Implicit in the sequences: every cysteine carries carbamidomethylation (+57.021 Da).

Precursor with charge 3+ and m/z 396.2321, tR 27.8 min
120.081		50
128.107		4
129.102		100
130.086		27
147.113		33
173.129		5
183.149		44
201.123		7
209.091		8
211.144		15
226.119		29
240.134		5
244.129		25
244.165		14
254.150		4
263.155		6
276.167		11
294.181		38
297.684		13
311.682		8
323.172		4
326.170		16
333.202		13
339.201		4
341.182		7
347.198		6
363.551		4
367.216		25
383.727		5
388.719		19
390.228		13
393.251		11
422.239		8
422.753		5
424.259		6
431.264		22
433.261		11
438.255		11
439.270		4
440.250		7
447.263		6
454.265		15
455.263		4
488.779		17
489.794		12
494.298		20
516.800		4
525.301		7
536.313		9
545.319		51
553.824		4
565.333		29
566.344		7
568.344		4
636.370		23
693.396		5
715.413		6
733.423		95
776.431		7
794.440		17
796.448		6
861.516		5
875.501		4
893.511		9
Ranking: {"PLDKPAATVFK": 0.99}
Theoretical neutral mass: 1185.6758 Da
Matched intensity: 82%
Backbone bonds with an ion: 10 of 10
Observed mass: 1185.674 Da
Explained peaks:
147.113,y1
294.181,y2
393.251,y3
494.298,y4
565.333,y5
636.370,y6
733.423,y7
367.216,y7^2+
861.516,y8
431.264,y8^2+
488.779,y9^2+
545.319,y10^2+
211.144,b2
326.170,b3
454.265,b4
276.167,b5^2+
311.682,b6^2+
693.396,b7
347.198,b7^2+
794.440,b8
893.511,b9
447.263,b9^2+
129.102,y1-H2O
130.086,y1-NH3
715.413,y7-H2O
422.753,y8-NH3^2+
536.313,y10-H2O^2+
776.431,b8-H2O
388.719,b8-H2O^2+
875.501,b9-H2O
438.255,b9-H2O^2+
183.149,a2
390.228,p-H2O^3+
173.129,int TV-CO
201.123,int TV
240.134,int PAA
244.129,int DK
341.182,int DKP
440.250,int PAATV
120.081,Imm-F

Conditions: Experimental condition: run type: standard. Peptide fragmentation: HCD. No biological sample was used; the peptides were synthesised.